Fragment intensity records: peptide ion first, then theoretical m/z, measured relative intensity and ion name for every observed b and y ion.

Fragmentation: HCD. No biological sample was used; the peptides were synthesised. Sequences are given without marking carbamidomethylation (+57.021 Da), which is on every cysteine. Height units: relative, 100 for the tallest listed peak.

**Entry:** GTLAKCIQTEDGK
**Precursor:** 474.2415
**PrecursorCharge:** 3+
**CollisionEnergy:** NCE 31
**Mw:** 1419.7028
#	m/z	relative abundance	annotation
1	575.282	100	y10++
2	549.251	99	y5+
3	204.134	81	y2+
4	950.425	71	y8+
5	631.824	65	y11++
6	539.763	62	y9++
7	159.076	47	b2+
8	319.161	35	y3+
9	790.394	32	y7+
10	677.310	30	y6+
11	631.323	25	b6+
12	448.204	21	y4+
13	147.113	17	y1+
14	343.198	12	b4+
15	744.407	10	b7+
16	1078.520	7	y9+
17	272.160	4	b3+
18	275.129	2	y5++
19	475.716	2	y8++

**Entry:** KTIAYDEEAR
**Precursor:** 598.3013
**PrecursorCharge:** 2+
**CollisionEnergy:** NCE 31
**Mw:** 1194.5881
#	m/z	relative abundance	annotation
1	1067.500	100	y9+
2	966.453	96	y8+
3	853.369	95	y7+
4	782.332	54	y6+
5	246.156	25	y2+
6	619.268	25	y5+
7	230.150	21	b2+
8	504.241	19	y4+
9	343.234	12	b3+
10	414.271	11	b4+
11	950.447	9	b8+
12	175.119	7	y1+
13	577.334	7	b5+
14	375.199	6	y3+
15	692.361	5	b6+

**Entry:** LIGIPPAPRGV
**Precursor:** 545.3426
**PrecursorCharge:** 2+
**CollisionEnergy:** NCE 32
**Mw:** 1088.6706
#	m/z	relative abundance	annotation
1	693.404	100	y7+
2	284.197	34	b3+
3	347.206	27	y7++
4	227.175	15	b2+
5	863.510	15	y9+
6	596.352	10	y6+
7	298.679	4	y6++
8	397.281	2	b4+
9	428.262	2	y4+
10	499.299	1	y5+

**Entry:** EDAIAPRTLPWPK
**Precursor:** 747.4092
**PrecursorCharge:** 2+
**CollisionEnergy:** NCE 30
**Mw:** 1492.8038
#	m/z	relative abundance	annotation
1	244.166	100	y2+
2	1250.653	63	b11+
3	625.374	26	y11++
4	967.521	21	b9+
5	316.114	20	b3+
6	994.583	20	y8+
7	1065.620	18	y9+
8	527.298	9	y4+
9	147.113	8	y1+
10	245.077	7	b2+
11	533.314	6	y9++
12	429.198	4	b4+
13	497.795	4	y8++
14	682.888	4	y12++
15	1178.704	4	y10+
16	430.245	3	y3+
17	484.264	3	b9++
18	589.856	3	y10++
19	674.356	3	b12++
20	854.437	3	b8+
21	1064.573	3	b10+
22	500.235	2	b5+
23	532.790	2	b10++
24	1249.742	2	y11+
25	753.389	1	b7+

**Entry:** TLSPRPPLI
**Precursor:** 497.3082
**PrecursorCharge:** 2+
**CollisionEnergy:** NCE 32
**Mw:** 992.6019
#	m/z	relative abundance	annotation
1	779.477	100	y7+
2	692.445	43	y6+
3	215.139	28	b2+
4	439.292	9	y4+
5	132.102	6	y1+
6	302.171	5	b3+
7	346.726	3	y6++
8	595.393	3	y5+
9	862.515	3	b8+
10	326.692	2	b6++
11	555.325	2	b5+
12	892.561	2	y8+

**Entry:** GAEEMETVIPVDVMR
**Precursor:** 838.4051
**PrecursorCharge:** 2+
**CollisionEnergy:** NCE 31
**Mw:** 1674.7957
#	m/z	relative abundance	annotation
1	716.376	100	y6+
2	829.460	62	y7+
3	1029.576	40	y9+
4	1158.619	28	y10+
5	928.528	25	y8+
6	405.228	14	y3+
7	1289.659	14	y11+
8	175.119	12	y1+
9	387.151	12	b4+
10	258.108	8	b3+
11	129.066	7	b2+
12	518.192	5	b5+
13	647.234	4	b6+
14	748.282	4	b7+
15	520.255	3	y4+
16	847.350	3	b8+
17	1418.702	3	y12+
18	960.434	2	b9+

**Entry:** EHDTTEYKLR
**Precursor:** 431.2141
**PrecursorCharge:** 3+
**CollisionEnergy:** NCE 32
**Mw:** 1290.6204
#	m/z	relative abundance	annotation
1	416.298	100	y3+
2	288.203	89	y2+
3	579.361	80	y4+
4	290.184	58	y4++
5	175.119	36	y1+
6	267.109	28	b2+
7	513.267	27	y8++
8	708.404	26	y5+
9	405.229	17	y6++
10	809.452	15	y6+
11	382.136	14	b3+
12	455.753	14	y7++
13	584.231	12	b5+
14	483.183	7	b4+
15	208.653	6	y3++
16	581.796	5	y9++
17	713.274	5	b6+
18	354.706	3	y5++
19	910.499	2	y7+
20	1025.526	2	y8+

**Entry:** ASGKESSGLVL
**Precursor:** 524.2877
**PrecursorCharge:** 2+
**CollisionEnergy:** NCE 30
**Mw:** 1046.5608
#	m/z	relative abundance	annotation
1	817.405	100	b9+
2	704.321	31	b8+
3	231.170	28	y2+
4	132.102	21	y1+
5	916.473	16	b10+
6	409.206	8	b9++
7	159.076	4	b2+
8	473.235	4	b5+
9	889.499	4	y9+
10	344.193	2	b4+
11	352.664	2	b8++
12	458.740	2	b10++
13	560.267	2	b6+
14	647.299	1	b7+

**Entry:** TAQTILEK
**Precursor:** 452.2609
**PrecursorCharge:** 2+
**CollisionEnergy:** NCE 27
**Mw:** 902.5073
#	m/z	relative abundance	annotation
1	731.430	100	y6+
2	173.092	96	b2+
3	603.371	61	y5+
4	389.239	34	y3+
5	802.467	21	y7+
6	276.155	20	y2+
7	502.324	17	y4+
8	147.113	16	y1+
9	366.219	16	y6++
10	301.151	9	b3+
11	401.737	6	y7++
12	402.198	3	b4+
13	251.665	1	y4++
14	515.282	1	b5+

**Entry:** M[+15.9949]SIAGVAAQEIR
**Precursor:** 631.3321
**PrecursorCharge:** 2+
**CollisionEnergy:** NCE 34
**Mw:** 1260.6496
#	m/z	relative abundance	annotation
1	914.505	100	y9+
2	843.468	73	y8+
3	348.159	64	b3+
4	687.378	51	y6+
5	235.075	50	b2+
6	616.341	19	y5+
7	1027.589	18	y10+
8	288.203	17	y2+
9	786.447	14	y7+
10	175.119	13	y1+
11	545.304	7	y4+
12	1114.621	7	y11+
13	419.196	5	b4+
14	417.246	4	y3+
15	476.217	1	b5+

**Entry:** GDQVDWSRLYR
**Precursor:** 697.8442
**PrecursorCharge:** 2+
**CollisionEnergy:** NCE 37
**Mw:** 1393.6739
#	m/z	relative abundance	annotation
1	440.743	100	y6++
2	611.820	49	y9++
3	175.119	42	y1+
4	301.114	31	b3+
5	173.056	18	b2+
6	451.266	11	y3+
7	338.182	8	y2+
8	498.257	5	y7++
9	547.791	4	y8++
10	944.422	4	b8+
11	347.703	3	y5++
12	400.183	3	b4+
13	880.479	3	y6+
14	995.506	3	y7+
15	1220.569	3	b10+
16	515.210	2	b5+
17	694.399	2	y5+
18	1057.506	2	b9+
19	669.333	1	y10++

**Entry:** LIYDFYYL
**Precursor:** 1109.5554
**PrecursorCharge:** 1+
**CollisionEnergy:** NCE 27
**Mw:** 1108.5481
#	m/z	relative abundance	annotation
1	505.266	100	b4+
2	652.334	94	b5+
3	227.175	80	b2+
4	815.397	58	b6+
5	295.165	40	y2+
6	390.239	25	b3+
7	458.229	13	y3+
8	978.461	13	b7+
9	605.297	5	y4+
10	883.387	4	y6+

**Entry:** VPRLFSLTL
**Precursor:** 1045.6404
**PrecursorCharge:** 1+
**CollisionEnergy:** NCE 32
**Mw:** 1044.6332
#	m/z	relative abundance	annotation
1	353.230	100	b3+
2	849.519	78	y7+
3	914.546	69	b8+
4	813.498	49	b7+
5	946.572	47	y8+
6	466.314	32	b4+
7	700.414	31	b6+
8	197.128	18	b2+